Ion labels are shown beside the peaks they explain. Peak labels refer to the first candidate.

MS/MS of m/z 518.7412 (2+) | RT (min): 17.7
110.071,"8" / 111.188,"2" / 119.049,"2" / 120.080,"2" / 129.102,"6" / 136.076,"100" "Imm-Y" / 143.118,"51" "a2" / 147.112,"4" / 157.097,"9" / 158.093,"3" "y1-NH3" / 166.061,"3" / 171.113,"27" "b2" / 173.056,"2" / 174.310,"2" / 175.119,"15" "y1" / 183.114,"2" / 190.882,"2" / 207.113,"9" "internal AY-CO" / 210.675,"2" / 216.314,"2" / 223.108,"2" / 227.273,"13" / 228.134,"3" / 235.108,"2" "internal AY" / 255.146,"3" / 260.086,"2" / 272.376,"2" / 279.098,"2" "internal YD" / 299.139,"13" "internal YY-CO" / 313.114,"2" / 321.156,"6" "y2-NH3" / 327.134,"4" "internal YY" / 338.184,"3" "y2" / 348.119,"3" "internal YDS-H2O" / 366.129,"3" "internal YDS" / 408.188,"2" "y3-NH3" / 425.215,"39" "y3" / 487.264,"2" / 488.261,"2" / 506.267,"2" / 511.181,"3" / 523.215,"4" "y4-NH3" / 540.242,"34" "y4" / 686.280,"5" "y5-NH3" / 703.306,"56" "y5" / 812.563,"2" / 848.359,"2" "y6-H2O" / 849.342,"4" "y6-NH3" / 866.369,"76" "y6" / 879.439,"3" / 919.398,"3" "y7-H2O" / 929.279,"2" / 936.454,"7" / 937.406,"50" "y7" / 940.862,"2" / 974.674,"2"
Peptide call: VAYYDSYR
Conf.: almost certain
Modifications: none
Formula: C48H65N11O15
Theoretical neutral mass: 1035.4662 Da
Intensity explained: 84%
Backbone bonds with an ion: 7 of 7
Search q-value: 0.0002
Neutral mass: 1035.468 Da
Termini: one end was not made by the enzyme
Order not shown by the fragments: none

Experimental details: Protease used: trypsin. Spectra were acquired by HCD fragmentation.